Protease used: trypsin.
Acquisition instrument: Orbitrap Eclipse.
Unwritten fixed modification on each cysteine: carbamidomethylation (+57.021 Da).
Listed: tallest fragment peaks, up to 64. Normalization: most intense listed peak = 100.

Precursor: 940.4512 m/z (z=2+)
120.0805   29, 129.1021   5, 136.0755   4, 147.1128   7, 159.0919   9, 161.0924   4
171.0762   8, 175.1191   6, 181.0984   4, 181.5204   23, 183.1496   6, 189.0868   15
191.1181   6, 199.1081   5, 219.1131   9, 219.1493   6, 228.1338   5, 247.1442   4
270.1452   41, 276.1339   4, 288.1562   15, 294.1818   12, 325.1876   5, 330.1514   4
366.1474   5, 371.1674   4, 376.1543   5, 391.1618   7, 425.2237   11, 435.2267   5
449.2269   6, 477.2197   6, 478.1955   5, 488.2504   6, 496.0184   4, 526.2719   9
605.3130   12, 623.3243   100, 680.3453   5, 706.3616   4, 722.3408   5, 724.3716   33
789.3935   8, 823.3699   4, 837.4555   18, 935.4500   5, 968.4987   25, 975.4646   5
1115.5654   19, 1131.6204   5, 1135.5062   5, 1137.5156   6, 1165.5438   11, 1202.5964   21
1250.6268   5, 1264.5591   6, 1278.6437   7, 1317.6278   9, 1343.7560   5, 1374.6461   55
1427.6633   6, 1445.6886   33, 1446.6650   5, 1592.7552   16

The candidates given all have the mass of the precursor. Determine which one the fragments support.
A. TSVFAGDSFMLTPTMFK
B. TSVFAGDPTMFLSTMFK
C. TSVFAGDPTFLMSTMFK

A

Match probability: 99%
Peak labels:
120.08  imm. F
129.10  y1-H2O+
147.11  y1+
161.09  a2+
171.08  b2-H2O+
181.10  TP-H2O internal
189.09  b2+
191.12  FA-CO internal
199.11  TP internal
219.11  FA internal
219.15  VF-CO internal
247.14  VF internal
270.15  b3-H2O+
276.13  FAG internal
288.16  b3+
294.18  y2+
330.15  PTM internal
366.15  SFM internal
391.16  FAGD internal
425.22  y3+
435.23  b4+
477.22  PTMF internal
488.25  b5-H2O+
526.27  y4+
605.31  y5-H2O+
623.32  y5+
706.36  y6-H2O+
724.37  y6+
837.46  y7+
968.50  y8+
1115.57  y9+
1202.60  y10+
1317.63  y11+
1374.65  y12+
1427.66  y13-H2O+
1445.69  y13+
1592.76  y14+